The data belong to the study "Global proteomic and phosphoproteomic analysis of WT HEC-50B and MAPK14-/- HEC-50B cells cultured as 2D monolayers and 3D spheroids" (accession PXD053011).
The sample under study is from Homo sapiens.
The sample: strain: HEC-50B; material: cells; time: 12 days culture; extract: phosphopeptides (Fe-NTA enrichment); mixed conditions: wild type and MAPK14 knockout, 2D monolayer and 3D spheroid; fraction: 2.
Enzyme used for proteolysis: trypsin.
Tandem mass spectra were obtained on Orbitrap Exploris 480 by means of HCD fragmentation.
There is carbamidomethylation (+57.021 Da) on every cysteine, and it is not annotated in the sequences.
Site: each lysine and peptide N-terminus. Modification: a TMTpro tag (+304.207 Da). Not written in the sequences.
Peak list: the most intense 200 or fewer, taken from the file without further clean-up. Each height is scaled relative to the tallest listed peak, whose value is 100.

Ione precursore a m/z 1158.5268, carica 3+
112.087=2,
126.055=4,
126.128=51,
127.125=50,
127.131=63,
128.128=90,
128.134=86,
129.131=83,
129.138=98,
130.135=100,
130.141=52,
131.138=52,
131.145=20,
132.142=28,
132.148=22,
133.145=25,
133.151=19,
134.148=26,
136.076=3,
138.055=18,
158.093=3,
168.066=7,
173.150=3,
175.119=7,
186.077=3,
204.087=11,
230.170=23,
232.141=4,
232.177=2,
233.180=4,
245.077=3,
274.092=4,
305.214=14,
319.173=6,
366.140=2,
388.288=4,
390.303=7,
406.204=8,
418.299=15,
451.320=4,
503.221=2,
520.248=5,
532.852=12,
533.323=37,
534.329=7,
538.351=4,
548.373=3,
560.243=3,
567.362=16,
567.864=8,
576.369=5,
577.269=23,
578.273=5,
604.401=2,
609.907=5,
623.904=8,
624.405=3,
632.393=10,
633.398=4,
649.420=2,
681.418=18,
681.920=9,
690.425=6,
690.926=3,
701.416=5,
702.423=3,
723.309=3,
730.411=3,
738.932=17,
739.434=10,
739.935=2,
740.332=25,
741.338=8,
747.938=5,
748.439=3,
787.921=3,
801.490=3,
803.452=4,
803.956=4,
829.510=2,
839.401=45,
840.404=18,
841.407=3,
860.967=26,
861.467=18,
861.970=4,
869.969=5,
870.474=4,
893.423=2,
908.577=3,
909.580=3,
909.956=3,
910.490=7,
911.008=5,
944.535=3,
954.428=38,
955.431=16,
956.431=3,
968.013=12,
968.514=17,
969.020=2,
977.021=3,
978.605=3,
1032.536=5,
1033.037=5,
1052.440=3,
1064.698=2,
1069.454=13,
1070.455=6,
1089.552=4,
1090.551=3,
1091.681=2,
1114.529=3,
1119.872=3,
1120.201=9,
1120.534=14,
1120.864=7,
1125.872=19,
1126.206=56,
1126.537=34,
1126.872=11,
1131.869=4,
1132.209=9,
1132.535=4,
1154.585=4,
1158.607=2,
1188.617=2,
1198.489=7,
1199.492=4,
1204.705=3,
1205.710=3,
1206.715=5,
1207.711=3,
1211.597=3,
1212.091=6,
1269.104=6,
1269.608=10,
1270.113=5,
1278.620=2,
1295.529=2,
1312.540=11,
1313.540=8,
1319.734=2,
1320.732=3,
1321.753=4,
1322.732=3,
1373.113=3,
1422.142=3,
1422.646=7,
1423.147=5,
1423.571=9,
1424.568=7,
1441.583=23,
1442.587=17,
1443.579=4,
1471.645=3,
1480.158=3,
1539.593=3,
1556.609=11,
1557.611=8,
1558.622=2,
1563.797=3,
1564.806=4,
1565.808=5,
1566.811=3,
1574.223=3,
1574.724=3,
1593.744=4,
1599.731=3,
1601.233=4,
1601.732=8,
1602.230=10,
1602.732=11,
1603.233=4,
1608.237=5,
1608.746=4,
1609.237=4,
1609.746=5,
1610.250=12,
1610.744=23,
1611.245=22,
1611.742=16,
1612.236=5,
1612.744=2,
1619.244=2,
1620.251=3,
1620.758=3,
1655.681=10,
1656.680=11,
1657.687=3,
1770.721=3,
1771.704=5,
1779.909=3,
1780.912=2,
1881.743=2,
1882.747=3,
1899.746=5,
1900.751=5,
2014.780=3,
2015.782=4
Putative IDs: {"LDVKS[Phospho]IDDEDVDENEDDVYGNSSGR": "almost certain"}
Mods: phosphorylation on S5; Formula: C128[13C]14H224N33[15N]4O61P; Monoisotopic mass: 3472.5652 Da; Precursor error: -1.9 ppm; Backbone bonds with an ion: 21 of 24; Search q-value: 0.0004; Observed mass: 3472.559 Da; Order not shown by the fragments: S5-D7, E9-D10
Explained peaks: {"175.119": "y1+", "232.141": "y2+", "319.173": "y3+", "406.204": "y4+", "520.248": "y5+", "577.269": "y6+", "740.332": "y7+", "839.401": "y8+", "954.428": "y9+", "1069.454": "y10+", "1198.489": "y11+", "1312.540": "y12+", "1441.583": "y13+", "1556.609": "y14+", "1655.681": "y15+", "1899.746": "y17+", "2014.780": "y18+", "418.299": "b1+", "533.323": "b2+", "632.393": "b3+", "1064.698": "b4+", "532.852": "b4++", "730.411": "b7++", "787.921": "b8++", "909.956": "b10++", "158.093": "y1-NH3+", "503.221": "y5-NH3+", "560.243": "y6-NH3+", "723.309": "y7-NH3+", "1423.571": "y13-H2O+", "1539.593": "y14-NH3+", "1881.743": "y17-H2O+", "1422.142": "y23-H3PO4++", "567.362": "b5-H3PO4++", "623.904": "b6-H3PO4++", "681.418": "b7-H3PO4++", "738.932": "b8-H3PO4++", "803.452": "b9-H3PO4++", "860.967": "b10-H3PO4++", "968.013": "b12-H3PO4++", "1032.536": "b13-H3PO4++", "1089.552": "b14-H3PO4++", "1211.597": "b16-H3PO4++", "1269.104": "b17-H3PO4++", "1601.233": "b24-H3PO4++", "390.303": "a1+", "604.401": "a3+", "1125.872": "parent-H3PO4+++", "245.077": "int DE", "112.087": "immonium R-NH3", "136.076": "immonium Y", "305.214": "intact tag", "126.128": "tag reporter", "127.125": "tag reporter", "127.131": "tag reporter", "128.128": "tag reporter", "128.134": "tag reporter", "129.131": "tag reporter", "129.138": "tag reporter", "130.135": "tag reporter", "130.141": "tag reporter", "131.138": "tag reporter", "131.145": "tag reporter", "132.142": "tag reporter", "132.148": "tag reporter", "133.145": "tag reporter", "133.151": "tag reporter", "134.148": "tag reporter", "534.329": "b2+ isotope", "567.864": "b5-H3PO4++ isotope", "578.273": "y6+ isotope", "624.405": "b6-H3PO4++ isotope", "633.398": "b3+ isotope", "681.920": "b7-H3PO4++ isotope", "739.434": "b8-H3PO4++ isotope", "739.935": "b8-H3PO4++ 2nd isotope", "741.338": "y7+ isotope", "803.956": "b9-H3PO4++ isotope", "840.404": "y8+ isotope", "841.407": "y8+ 2nd isotope", "861.467": "b10-H3PO4++ isotope", "861.970": "b10-H3PO4++ 2nd isotope", "955.431": "y9+ isotope", "956.431": "y9+ 2nd isotope", "968.514": "b12-H3PO4++ isotope", "969.020": "b12-H3PO4++ 2nd isotope", "1033.037": "b13-H3PO4++ isotope", "1070.455": "y10+ isotope", "1126.206": "parent-H3PO4+++ isotope", "1126.537": "parent-H3PO4+++ 2nd isotope", "1126.872": "parent-H3PO4+++ 3rd isotope", "1199.492": "y11+ isotope", "1212.091": "b16-H3PO4++ isotope", "1269.608": "b17-H3PO4++ isotope", "1270.113": "b17-H3PO4++ 2nd isotope", "1313.540": "y12+ isotope", "1422.646": "y23-H3PO4++ isotope", "1423.147": "y23-H3PO4++ 2nd isotope", "1424.568": "y13-H2O+ isotope", "1442.587": "y13+ isotope", "1443.579": "y13+ 2nd isotope", "1557.611": "y14+ isotope", "1558.622": "y14+ 2nd isotope", "1601.732": "b24-H3PO4++ isotope", "1602.230": "b24-H3PO4++ 2nd isotope", "1602.732": "b24-H3PO4++ 3rd isotope", "1656.680": "y15+ isotope", "1657.687": "y15+ 2nd isotope", "1882.747": "y17-H2O+ isotope", "1900.751": "y17+ isotope", "2015.782": "y18+ isotope"}